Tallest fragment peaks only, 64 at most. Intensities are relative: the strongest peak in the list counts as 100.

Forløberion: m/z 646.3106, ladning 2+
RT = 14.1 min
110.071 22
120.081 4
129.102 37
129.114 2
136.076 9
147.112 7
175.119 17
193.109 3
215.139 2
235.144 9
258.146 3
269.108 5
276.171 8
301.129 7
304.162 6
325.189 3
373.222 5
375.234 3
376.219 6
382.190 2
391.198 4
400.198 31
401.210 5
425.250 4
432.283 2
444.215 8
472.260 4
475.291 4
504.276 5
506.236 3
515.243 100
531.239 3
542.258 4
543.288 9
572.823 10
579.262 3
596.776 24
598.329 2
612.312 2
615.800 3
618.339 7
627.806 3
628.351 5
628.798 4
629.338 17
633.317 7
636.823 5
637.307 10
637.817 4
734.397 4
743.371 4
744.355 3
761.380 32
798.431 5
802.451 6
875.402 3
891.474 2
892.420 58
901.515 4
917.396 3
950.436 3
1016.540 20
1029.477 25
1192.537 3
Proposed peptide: VYHMQEEVTR (99%)
Formula: C55H86N16O18S | Calculated monoisotopic mass: 1290.6027 Da | Mass error: +3.1 ppm | Matched intensity: 63% | Cleavages seen: 9 of 9 | Protein match: DUF4254 domain-containing protein (Celly_1367, F0RHF2) | Residues: 126-135 | Protein's organism: Cellulophaga lytica | Observed mass: 1290.607 Da | Stretches of unproven order: none
Identified fragments:
110.071 22 "imm H"
120.081 4 "?"
129.102 37 "?"
129.114 2 "imm R"
136.076 9 "imm Y"
147.112 7 "?"
175.119 17 "y1"
193.109 3 "?"
215.139 2 "?"
235.144 9 "a2"
258.146 3 "?"
269.108 5 "int. HM"
276.171 8 "y2"
301.129 7 "int. YH"
304.162 6 "?"
325.189 3 "?"
373.222 5 "?"
375.234 3 "y3"
376.219 6 "?"
382.190 2 "b3-H2O"
391.198 4 "?"
400.198 31 "b3"
401.210 5 "?"
425.250 4 "?"
432.283 2 "?"
444.215 8 "?"
472.260 4 "?"
475.291 4 "?"
504.276 5 "y4"
506.236 3 "y8-H2O^2"
515.243 100 "y8^2"
531.239 3 "b4"
542.258 4 "?"
543.288 9 "?"
572.823 10 "?"
579.262 3 "?"
596.776 24 "y9^2"
598.329 2 "?"
612.312 2 "?"
615.800 3 "?"
618.339 7 "?"
627.806 3 "?"
628.351 5 "?"
628.798 4 "?"
629.338 17 "?"
633.317 7 "y5"
636.823 5 "?"
637.307 10 "precursor-H2O^2"
637.817 4 "?"
734.397 4 "?"
743.371 4 "y6-H2O"
744.355 3 "y6-NH3"
761.380 32 "y6"
798.431 5 "?"
802.451 6 "?"
875.402 3 "y7-NH3"
891.474 2 "?"
892.420 58 "y7"
901.515 4 "?"
917.396 3 "?"
950.436 3 "?"
1016.540 20 "?"
1029.477 25 "y8"
1192.537 3 "y9"

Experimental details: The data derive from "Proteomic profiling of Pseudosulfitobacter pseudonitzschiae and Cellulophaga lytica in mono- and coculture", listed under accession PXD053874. Species listed for the study: Cellulophaga lytica and Pseudosulfitobacter pseudonitzschiae. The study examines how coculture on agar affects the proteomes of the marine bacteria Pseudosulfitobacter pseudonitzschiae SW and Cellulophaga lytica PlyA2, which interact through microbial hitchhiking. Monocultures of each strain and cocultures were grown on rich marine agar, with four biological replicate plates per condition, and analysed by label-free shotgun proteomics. The sample: material: cells from agar colonies; medium: RMAR agar (1.2% agar). Cleaved with trypsin. Peptides were fragmented with HCD and the spectra were recorded on Orbitrap Exploris 480.